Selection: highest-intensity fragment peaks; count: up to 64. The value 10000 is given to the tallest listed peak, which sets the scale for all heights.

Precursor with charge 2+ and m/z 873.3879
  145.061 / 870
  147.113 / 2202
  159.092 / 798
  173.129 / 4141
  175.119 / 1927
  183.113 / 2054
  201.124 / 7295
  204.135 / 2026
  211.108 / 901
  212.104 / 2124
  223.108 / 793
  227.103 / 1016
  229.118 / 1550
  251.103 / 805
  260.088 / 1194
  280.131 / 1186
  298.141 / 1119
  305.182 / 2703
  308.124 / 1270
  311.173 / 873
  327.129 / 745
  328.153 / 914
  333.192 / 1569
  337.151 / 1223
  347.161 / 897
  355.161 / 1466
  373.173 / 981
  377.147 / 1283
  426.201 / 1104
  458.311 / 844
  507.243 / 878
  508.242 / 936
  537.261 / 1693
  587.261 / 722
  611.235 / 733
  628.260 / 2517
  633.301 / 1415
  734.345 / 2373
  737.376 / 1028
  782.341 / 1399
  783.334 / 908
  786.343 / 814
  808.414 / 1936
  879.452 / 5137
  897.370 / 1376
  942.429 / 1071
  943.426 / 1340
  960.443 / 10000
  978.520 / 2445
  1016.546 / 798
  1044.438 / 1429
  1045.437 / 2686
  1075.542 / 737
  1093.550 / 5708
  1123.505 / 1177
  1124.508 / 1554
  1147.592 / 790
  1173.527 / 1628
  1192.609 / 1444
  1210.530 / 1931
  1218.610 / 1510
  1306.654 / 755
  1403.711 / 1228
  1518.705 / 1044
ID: EVSGYSYPETGNEWK
Reliability: 99%
Mods: none | Calculated monoisotopic mass: 1744.7580 Da | Precursor mass error: +1.8 ppm | Explained intensity: 39% | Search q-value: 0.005 | Measured neutral mass: 1744.761 Da | Residues whose order the peaks leave open: E1-V2, S3-G4, P8-E9, G11-E13
Matched peaks: 147.11 -> y1, 159.09 -> immonium W, 201.12 -> a2, 211.11 -> b2-H2O, 229.12 -> b2, 298.14 -> b3-H2O, 308.12 -> internal SGY, 328.15 -> internal PET, 333.19 -> y2, 355.16 -> b4-H2O, 373.17 -> b4, 628.26 -> internal PETGNE, 633.30 -> y5, 734.35 -> y6, 942.43 -> y8-H2O, 943.43 -> y8-NH3, 960.44 -> y8, 1123.51 -> y9, 1124.51 -> y9 isotope, 1210.53 -> y10

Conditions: Coral skeleton with tissue was lysed in 5% SDS by brushing and tip sonication, then reduced (DTT), alkylated (CAA) and trypsin-digested on micro S-traps; label-free bottom-up LC-MS/MS on an Orbitrap Fusion Lumos. Experimental condition: organism: Pseudodiploria clivosa; material: coral nubbin (tissue with skeleton). The proteins had been digested by trypsin. Spectra were acquired on Orbitrap Fusion Lumos.